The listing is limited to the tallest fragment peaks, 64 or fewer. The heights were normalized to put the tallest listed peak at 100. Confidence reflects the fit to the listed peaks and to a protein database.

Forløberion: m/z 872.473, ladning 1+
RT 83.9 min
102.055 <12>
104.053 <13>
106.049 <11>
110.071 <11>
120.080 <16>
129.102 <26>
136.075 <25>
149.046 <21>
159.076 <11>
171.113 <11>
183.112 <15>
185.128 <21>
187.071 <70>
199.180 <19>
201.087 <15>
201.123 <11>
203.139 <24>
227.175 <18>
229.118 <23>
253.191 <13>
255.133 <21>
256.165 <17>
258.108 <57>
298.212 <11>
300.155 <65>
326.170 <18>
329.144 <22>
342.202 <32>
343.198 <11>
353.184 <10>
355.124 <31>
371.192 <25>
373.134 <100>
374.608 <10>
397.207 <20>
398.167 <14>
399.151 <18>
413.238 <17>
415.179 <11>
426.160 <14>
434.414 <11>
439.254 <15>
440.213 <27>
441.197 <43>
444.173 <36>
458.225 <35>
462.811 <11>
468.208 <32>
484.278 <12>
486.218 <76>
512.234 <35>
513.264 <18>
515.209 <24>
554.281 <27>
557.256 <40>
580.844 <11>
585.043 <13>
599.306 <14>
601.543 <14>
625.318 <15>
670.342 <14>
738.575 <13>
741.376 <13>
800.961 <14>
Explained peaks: {"102.055": "imm(E)", "159.076": "a2", "185.128": "y2-H2O", "187.071": "b2", "203.139": "y2", "256.165": "y3-H2O", "258.108": "b3", "298.212": "int ILA", "300.155": "int ADI", "342.202": "int DIL", "355.124": "b4-H2O", "373.134": "b4", "413.238": "int ADIL", "458.225": "a5", "468.208": "b5-H2O", "486.218": "b5", "599.306": "b6", "670.342": "b7", "741.376": "b8"}
Match: GEADILAAL
How sure: very likely
Calculated mass: 871.4651 Da
Share of listed intensity explained: 44%
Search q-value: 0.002
Protein: Tripartite motif-containing protein 26 (TRIM26, Q12899)
Neutral mass: 871.466 Da

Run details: Source organism: Homo sapiens. The study asks whether proteasome-catalyzed peptide cis-splicing generates HLA class I-bound HIV-1 epitopes on infected cells. HLA-I peptides were immunoprecipitated from HIV-1-infected and uninfected human cell lines (C8166 T cells and CD4.221 single HLA allele transfectants) and sequenced de novo by LC-MS/MS to find spliced viral peptides. Sample details: strain: C8166; material: T cell line cells; treatment: uninfected; extract: HLA class I-bound peptides (W6/32 immunoprecipitation). Prep note: protease digestion skipped. For these measurements the instrument was Orbitrap Fusion Lumos.